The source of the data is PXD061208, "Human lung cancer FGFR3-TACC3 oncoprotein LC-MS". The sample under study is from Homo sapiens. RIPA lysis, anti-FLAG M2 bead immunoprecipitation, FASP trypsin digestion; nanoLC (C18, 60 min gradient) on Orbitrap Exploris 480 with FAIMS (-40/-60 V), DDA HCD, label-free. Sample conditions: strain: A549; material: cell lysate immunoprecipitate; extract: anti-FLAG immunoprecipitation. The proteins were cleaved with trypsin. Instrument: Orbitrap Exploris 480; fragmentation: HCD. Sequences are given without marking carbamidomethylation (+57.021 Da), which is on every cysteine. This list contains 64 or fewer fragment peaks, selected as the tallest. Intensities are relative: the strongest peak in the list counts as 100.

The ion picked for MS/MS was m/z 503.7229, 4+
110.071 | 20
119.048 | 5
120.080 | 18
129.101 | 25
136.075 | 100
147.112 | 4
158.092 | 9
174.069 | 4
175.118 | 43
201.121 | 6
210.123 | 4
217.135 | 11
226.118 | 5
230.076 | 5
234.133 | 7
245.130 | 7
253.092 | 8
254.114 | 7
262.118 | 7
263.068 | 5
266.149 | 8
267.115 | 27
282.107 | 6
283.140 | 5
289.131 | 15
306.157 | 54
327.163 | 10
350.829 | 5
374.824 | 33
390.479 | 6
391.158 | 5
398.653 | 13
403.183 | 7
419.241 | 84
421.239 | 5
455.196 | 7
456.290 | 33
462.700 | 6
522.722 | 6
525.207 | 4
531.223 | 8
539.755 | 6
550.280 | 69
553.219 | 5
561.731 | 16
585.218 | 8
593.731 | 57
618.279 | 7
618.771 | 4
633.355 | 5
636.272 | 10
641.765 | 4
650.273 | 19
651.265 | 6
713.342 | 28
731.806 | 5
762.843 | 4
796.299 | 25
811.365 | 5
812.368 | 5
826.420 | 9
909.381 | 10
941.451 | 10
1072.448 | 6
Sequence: M[Oxidation]DKPANCTHDLYMIMR
Confidence: near certain
Modifications: oxidation on M1
Molecular formula: C83H134N24O26S4
Precursor mass error: -7.9 ppm
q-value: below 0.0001
Taxon: Homo sapiens
Neutral mass: 2010.862 Da
Peaks accounted for:
ion	m/z
Imm-H	110.071
Imm-Y	136.075
y1-NH3	158.092
y1	175.118
y3^2	210.123
internal-MI-CO	217.135
internal-MI	245.130
internal-HD	253.092
b2	263.068
internal-PAN	283.140
y2-NH3	289.131
y2	306.157
b3-CH4SO	327.163
b3	391.158
y3	419.241
y8^2	539.755
y4	550.280
b10-NH3^2	585.218
b10^2	593.731
b11-NH3^2	641.765
b11^2	650.273
y5	713.342
b12^2	731.806
y12^2	762.843
y13^2	811.365
y6	826.420
y7	941.451